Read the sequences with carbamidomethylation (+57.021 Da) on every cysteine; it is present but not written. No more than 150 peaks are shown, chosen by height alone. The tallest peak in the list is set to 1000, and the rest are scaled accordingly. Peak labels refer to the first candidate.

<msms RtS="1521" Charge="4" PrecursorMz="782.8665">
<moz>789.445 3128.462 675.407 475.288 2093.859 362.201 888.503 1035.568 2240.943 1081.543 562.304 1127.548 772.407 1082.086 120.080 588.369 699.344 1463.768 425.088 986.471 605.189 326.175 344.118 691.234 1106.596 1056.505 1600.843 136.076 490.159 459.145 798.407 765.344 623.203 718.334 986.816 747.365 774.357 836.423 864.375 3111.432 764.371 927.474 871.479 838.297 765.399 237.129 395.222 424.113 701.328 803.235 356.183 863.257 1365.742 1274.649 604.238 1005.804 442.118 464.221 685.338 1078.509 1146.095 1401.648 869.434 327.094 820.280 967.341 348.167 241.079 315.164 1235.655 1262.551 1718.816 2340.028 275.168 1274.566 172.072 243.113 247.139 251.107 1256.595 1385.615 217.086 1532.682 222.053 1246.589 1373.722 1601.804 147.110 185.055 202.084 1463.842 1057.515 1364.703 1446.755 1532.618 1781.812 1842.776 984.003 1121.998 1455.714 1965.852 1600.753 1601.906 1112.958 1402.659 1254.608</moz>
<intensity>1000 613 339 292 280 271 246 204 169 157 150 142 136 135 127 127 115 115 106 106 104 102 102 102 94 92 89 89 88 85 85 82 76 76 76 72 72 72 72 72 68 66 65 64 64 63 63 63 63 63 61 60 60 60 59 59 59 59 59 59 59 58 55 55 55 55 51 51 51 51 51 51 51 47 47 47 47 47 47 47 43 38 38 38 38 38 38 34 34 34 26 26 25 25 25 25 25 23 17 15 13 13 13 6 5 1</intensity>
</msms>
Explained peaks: 147.110: y1 +K; 275.168: y3 +GA; 362.201: y4 +S; 475.288: y5 +L; 588.369: y6 +L; 675.407: y7 +S; 789.445: y8 +N; 395.222: y8 2+; 888.503: y9 +V; 1035.568: y10 +F; 1106.596: y11 +A; 1235.655: y12 +E; 1364.703: y13 +E; 1463.768: y14 +V; 1600.843: y15 +H; 869.434: y16 2+ +H; 1081.543: y20 2+; 1146.095: y21 2+ +E; 836.423: y23 3+ +SE; 986.471: y27 3+; 172.072: b2 +NG; 344.118: b4 +GD; 459.145: b5 +D; 838.297: b8 +YSE; 967.341: b9 +E; 2093.859: b19; 2240.943: b20 +F; 2340.028: b21 +V; 772.407: y8-NH3; 871.479: y9-NH3; 1446.755: y14-NH3; 327.094: b4-NH3; 442.118: b5-NH3; 605.189: b6-NH3; 691.234: b7-H2O; 820.280: b8-H2O; 1262.551: b23-NH3 2+; 202.084: int. NS; 315.164: int. NSL; 120.080: imm. F; 136.076: imm. Y
Potential peptides: {"NGGDDYSEEPVEVHHVEEAFVNSLLSGAK": "99%"}
Elemental formula: C135H202N36O50; Intensity explained: 56%; Cleavages seen: 21 of 28; Measured neutral mass: 3127.437 Da; Order taken from the database: N1-G2, G3-D4, S7-E8, P10-V13, G27-A28

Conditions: Conditions of this sample: organism: Hordeum vulgare; strain: Golden Promise; material: embryo; extract: phosphopeptide enrichment (HAMMOC, titania). Proteolytic enzyme: trypsin. Spectra were acquired on TripleTOF 5600.